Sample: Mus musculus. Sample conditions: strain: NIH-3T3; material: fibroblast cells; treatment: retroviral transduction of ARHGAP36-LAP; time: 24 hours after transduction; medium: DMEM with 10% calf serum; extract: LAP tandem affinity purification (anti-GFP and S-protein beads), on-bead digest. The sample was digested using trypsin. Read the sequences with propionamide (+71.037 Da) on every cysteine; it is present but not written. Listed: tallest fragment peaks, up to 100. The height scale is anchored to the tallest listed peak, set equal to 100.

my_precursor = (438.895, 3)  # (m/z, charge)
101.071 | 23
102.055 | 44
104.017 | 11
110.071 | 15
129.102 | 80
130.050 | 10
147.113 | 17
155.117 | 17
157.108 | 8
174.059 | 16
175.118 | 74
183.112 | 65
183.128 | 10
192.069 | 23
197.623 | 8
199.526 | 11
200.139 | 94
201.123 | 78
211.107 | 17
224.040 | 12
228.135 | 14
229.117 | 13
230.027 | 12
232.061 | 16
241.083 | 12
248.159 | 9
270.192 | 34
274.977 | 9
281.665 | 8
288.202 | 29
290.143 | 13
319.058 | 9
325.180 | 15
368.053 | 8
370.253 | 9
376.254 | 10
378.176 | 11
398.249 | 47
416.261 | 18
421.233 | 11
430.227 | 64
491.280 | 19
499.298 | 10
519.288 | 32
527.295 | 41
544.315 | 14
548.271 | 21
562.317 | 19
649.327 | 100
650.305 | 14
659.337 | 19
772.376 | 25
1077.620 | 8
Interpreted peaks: 175.118 is y1, 398.249 is b3, 102.055 is immonium E, 527.295 is b4, 270.192 is b2, 288.202 is y2, 101.071 is immonium Q, 416.261 is y3, 544.315 is y4, 499.298 is a4, 370.253 is a3, 157.108 is y1-H2O
Putative IDs:
- RLQEEDQQLR: 99%
Elemental formula: C53H91N19O20
Share of listed intensity explained: 26%
Source protein: Growth factor receptor-bound protein 10 (Grb10, Q60760)
Organism: Mus musculus